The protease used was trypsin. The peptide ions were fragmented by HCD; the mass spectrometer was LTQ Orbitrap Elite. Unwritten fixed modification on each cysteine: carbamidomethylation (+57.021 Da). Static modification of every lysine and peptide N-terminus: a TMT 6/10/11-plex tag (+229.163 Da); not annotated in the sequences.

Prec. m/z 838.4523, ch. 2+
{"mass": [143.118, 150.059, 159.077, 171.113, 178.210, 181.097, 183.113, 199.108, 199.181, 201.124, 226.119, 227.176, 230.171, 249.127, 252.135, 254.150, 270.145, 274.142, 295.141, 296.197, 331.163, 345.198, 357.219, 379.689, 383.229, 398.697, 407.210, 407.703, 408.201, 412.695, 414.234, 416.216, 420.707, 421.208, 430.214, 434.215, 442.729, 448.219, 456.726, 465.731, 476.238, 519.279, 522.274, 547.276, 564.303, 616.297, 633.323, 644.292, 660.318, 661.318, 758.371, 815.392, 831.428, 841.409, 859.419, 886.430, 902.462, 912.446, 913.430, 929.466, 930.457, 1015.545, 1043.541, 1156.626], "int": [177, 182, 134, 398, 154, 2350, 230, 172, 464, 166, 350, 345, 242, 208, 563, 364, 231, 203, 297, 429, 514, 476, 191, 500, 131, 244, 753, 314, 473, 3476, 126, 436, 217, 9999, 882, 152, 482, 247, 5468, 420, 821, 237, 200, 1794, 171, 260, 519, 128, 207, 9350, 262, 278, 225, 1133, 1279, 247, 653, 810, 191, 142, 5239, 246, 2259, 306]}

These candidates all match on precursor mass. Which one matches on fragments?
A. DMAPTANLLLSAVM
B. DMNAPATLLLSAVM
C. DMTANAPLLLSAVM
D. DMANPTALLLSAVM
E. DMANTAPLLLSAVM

The answer is D. Match counts for b and y ions: 8 for A, 9 for B, 7 for C, 11 for D and 9 for E.

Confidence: confident, 99%
Peak annotations: 143.118 is internal AV-CO | 150.059 is y1 | 159.077 is internal SA | 171.113 is internal AV | 181.097 is internal PT-H2O | 183.113 is internal LS-H2O | 199.108 is internal PT | 199.181 is internal LL-CO | 201.124 is internal LS | 227.176 is internal LL | 230.171 is intact tag | 249.127 is y2 | 252.135 is internal PTA-H2O | 270.145 is internal PTA | 345.198 is b1 | 383.229 is internal PTAL | 476.238 is b2 | 519.279 is a3 | 547.276 is b3 | 633.323 is a4 | 644.292 is b4-NH3 | 661.318 is b4 | 758.371 is b5 | 831.428 is a6 | 841.409 is b6-H2O | 859.419 is b6 | 902.462 is a7 | 912.446 is b7-H2O | 913.430 is b7-NH3 | 930.457 is b7 | 1015.545 is a8 | 1043.541 is b8 | 1156.626 is b9